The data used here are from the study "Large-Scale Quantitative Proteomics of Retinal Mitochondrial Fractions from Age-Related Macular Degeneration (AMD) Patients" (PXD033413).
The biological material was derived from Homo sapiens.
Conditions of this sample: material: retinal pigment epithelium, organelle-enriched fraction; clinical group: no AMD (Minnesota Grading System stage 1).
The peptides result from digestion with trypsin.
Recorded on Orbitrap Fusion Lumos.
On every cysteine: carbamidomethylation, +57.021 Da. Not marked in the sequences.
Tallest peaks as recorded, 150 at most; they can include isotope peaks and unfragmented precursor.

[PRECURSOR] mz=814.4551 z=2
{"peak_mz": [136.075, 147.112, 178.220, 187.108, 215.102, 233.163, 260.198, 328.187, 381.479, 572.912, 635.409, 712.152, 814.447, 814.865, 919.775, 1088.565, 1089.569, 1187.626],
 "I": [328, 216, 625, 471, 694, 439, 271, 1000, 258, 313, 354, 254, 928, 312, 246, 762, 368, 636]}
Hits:
#1 DVLLVTFNHLDTIK: 0.90
Mods: none
Chemical formula: C75H122N18O22
Share of listed intensity explained: 52%
Cleavages seen: 6 of 13
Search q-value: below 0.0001
Source protein: Protein OSCP1 (OSCP1, Q8WVF1)
Organism: Homo sapiens
Precursor neutral mass: 1626.896 Da
Order not shown by the fragments: D1-V2, T6-T12
Identified fragments: b3 328.187, y9 1088.565, b2 215.102, y10 1187.626, a2 187.108, y9 M+1 1089.569, y2 260.198, y1 147.112